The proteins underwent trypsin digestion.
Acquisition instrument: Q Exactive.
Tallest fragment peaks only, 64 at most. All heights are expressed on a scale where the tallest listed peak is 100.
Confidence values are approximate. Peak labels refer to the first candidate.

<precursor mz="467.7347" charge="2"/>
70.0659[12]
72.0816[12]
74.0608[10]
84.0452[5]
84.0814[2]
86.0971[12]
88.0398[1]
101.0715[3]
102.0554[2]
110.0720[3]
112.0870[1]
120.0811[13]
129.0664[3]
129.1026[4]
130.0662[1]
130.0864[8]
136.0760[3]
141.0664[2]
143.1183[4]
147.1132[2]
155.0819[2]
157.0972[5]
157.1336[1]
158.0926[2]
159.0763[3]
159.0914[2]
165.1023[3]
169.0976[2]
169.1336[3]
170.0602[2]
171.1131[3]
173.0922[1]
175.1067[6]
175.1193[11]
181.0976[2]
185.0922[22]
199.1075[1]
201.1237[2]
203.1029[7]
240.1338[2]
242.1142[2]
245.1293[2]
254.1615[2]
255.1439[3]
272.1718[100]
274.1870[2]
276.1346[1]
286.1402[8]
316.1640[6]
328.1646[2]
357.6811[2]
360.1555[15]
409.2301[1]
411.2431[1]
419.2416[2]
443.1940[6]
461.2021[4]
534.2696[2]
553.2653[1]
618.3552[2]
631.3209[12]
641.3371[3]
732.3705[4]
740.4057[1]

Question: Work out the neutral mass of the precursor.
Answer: 933.455 Da, calculated as (m/z − 1.00728) × 2.

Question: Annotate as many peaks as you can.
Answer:
175.1193  y1 +R
272.1718  y2 +P
534.2696  y4 +FD
631.3209  y5 +P
316.1640  y5 2+
732.3705  y6 +T
203.1029  b2 +TT
158.0926  y1-NH3
254.1615  y2-H2O
255.1439  y2-NH3
357.6811  y6-H2O 2+
185.0922  b2-H2O
286.1402  b3-H2O
74.0608  a1
175.1067  a2
171.1131  int. TP-CO
181.0976  int. TP-H2O
199.1075  int. TP
245.1293  int. PF
360.1555  int. PFD
461.2021  int. TPFD
70.0659  imm(P)
88.0398  imm(D)
112.0870  imm(R-NH3)
120.0811  imm(F)

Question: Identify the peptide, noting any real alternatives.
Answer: TTTPFDPR
Chance of being right: 0.99

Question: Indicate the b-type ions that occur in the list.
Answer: b2.

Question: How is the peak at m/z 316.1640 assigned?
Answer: m/z 316.1640 = y5 2+; the last 5 residues (PFDPR), charge 2+.